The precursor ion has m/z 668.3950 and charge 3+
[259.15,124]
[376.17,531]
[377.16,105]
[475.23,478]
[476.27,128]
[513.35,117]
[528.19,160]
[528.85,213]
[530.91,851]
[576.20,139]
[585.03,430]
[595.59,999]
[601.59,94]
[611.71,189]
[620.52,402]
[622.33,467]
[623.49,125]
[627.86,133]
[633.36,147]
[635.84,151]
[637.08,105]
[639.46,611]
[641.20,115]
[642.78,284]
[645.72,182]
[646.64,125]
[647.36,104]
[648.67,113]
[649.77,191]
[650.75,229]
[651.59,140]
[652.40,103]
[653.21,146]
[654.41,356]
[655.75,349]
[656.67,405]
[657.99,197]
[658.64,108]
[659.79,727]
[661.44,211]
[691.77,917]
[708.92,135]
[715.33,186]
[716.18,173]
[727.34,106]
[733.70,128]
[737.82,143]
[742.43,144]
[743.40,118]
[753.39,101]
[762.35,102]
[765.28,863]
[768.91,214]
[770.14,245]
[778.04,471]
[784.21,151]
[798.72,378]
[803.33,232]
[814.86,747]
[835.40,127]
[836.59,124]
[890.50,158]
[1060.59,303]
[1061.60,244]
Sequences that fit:
* [+229.1629]-VWK[+114.0429]GELETK[+114.0429]VK[+229.1629] (prob. 90%)
Mods: a TMT 6/10/11-plex tag on the N-terminus, a diglycine remnant of ubiquitin on K3, a diglycine remnant of ubiquitin on K9 and a TMT 6/10/11-plex tag on K11; Elemental formula: C85[13C]8H153N21[15N]2O25; Calculated mass: 2002.1617 Da; Precursor mass error: +0.7 ppm; Share of listed intensity explained: 32%; Protein: ATP-dependent helicase ULS1 (ULS1, Q08562); Protein positions: 1007-1017; Organism: Saccharomyces cerevisiae; Measured neutral mass: 2002.163 Da; Stretches of unproven order: V1-G4, E7-K9
Marked peaks: {"376.17": "y(1)", "475.23": "y(2)", "1060.59": "y(6)", "530.91": "y(6)++", "595.59": "y(7)++", "528.85": "b(6)++", "765.28": "b(9)++", "814.86": "b(10)++", "377.16": "y(1) isotope", "476.27": "y(2) isotope", "1061.60": "y(6) isotope"}

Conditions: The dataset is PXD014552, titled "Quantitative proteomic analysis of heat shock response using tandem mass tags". The sample was obtained from Saccharomyces cerevisiae. Fragments were measured at unit resolution, so match them within 0.5 m/z.